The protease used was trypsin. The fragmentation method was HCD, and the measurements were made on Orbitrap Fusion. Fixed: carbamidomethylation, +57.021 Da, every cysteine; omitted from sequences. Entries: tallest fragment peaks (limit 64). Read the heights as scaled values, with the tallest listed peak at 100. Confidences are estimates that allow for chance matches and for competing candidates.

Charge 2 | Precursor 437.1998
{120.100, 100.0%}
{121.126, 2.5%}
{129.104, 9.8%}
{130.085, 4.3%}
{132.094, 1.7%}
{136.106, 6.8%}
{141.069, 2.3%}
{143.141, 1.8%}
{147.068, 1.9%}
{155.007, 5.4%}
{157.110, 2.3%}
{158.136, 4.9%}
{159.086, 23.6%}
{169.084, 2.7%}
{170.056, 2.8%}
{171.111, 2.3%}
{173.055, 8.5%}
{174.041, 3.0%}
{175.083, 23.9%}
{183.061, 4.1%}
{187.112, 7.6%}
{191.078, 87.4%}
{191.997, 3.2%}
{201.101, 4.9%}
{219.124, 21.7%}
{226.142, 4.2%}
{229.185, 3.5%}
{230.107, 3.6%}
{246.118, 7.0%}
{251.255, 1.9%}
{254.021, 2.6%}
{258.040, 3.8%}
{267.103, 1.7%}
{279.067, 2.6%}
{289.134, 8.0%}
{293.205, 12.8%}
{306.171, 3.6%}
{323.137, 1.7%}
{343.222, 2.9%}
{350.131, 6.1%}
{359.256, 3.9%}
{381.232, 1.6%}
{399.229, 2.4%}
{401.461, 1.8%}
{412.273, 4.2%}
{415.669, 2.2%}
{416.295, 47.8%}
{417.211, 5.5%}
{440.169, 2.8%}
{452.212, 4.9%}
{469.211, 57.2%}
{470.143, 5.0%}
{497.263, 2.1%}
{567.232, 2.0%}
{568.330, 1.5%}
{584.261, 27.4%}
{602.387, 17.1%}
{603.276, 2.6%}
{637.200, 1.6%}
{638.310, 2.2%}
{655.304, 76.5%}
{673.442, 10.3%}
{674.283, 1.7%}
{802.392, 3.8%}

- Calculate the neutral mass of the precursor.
  872.385 Da, where the mass equals 2 times (m/z − 1.00728).

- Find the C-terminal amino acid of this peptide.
  Arginine (R)

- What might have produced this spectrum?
  AFADYMR
Match confidence: 99%

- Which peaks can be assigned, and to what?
  y5 = 655.304 | y3 = 469.211 | y4 = 584.261 | y2-NH3 = 289.134 | ADY internal = 350.131 | b2-H2O = 201.101 | y3-NH3 = 452.212 | y2 = 306.171 | y1-H2O = 157.110 | y4-NH3 = 567.232

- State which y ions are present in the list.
  y2, y3, y4 and y5.

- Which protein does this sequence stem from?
  peptidoglycan glycosyltransferase (N4G62_10090, A0ABU5LR00, Sphingomonas sanguinis), residues 587 to 593; it is shared, with other genes numbering 3.

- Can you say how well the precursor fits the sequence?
  The error is 0.0 ppm, given a calculated m/z of 437.1998.